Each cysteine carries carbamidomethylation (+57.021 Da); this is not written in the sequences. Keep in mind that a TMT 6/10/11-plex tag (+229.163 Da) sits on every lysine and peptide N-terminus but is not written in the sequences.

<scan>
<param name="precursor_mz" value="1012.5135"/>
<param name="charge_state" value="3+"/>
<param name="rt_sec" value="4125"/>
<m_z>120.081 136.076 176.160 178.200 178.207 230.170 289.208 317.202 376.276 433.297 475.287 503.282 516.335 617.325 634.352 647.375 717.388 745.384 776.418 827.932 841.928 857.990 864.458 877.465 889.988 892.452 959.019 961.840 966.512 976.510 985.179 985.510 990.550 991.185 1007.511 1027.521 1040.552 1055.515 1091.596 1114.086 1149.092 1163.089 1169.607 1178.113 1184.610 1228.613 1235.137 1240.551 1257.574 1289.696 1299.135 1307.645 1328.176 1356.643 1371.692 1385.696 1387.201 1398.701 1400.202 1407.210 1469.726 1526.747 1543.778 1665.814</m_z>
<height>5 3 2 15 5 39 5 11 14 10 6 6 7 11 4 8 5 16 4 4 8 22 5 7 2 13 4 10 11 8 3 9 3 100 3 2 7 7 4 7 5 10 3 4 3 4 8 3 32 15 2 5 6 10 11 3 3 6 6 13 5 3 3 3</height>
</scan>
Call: SWNQFYSDVLGRPTTLTEMM[Oxidation]GK, probability 0.75; alternatively SWNQFYSDVLGRPTTLTEM[Oxidation]MGK, probability 0.25
Localization is not certain.
From protein: UDP-glucuronosyltransferase (Ugt2b1, Q8R084) | Location: 232-253 | Taxon: Mus musculus | Observed mass: 3034.519 Da
Peaks accounted for under the best match:
376.276: y1
433.297: y2
889.988: y14(2+)
317.202: b1
503.282: b2
617.325: b3
745.384: b4
892.452: b5
1055.515: b6
1257.574: b8
1356.643: b9
1469.726: b10
1526.747: b11
841.928: b12(2+)
1163.089: b18(2+)
1228.613: b19(2+)
516.335: y3-CH4SO
647.375: y4-CH4SO
776.418: y5-CH4SO
877.465: y6-CH4SO
990.550: y7-CH4SO
1091.596: y8-CH4SO
1289.696: y10-CH4SO
857.990: y14-CH4SO(2+)
1240.551: b8-NH3
1665.814: b12-NH3
289.208: a1
475.287: a2
717.388: a4
864.458: a5
1027.521: a6
991.185: precursor-CH4SO(3+)
120.081: immonium F
136.076: immonium Y
230.170: cleaved tag

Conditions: The sample originates from Mus musculus. The sample: run type: fraction series; material: liver; genotype: Hlcs floxed; time: 24 h fasted; tmt mix: eGFP-injected control and iCre-injected Hlcs liver knockout; fraction: 11. The peptides result from digestion with trypsin. Instrument used: Orbitrap Fusion Lumos. Fragmentation used: HCD.